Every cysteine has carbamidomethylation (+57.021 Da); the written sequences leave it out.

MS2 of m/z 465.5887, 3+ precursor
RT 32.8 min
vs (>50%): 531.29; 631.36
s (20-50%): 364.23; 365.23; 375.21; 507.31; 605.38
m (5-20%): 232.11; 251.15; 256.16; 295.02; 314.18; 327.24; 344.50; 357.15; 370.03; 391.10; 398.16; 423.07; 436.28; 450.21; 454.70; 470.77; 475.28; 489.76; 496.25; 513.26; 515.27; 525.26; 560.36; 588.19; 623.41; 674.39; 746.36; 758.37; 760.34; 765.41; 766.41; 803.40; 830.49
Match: LHIAAVCVGVAER (0.90)
Modifications: only the fixed ones; Elemental formula: C60H103N19O17S; Intensity explained: 24%; Bonds covered: 5 of 12; Protein match: Acyl-CoA dehydrogenase, short-chain specific (CCNA_00436, A0A0H3C4N6); Organism: Caulobacter vibrioides; Residues whose order the peaks leave open: L1-H2, A4-V6, G9-R13
Assigned peaks:
y5 531.29
b6 605.38
b3 364.23
b2 251.15
b7 765.41

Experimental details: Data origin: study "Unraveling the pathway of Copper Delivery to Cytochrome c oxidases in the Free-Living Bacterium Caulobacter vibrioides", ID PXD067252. The sample under study is from Caulobacter vibrioides NA1000. The sample: strain: NA1000; material: whole cells. The protease here was trypsin. Instrument | timsTOF Pro.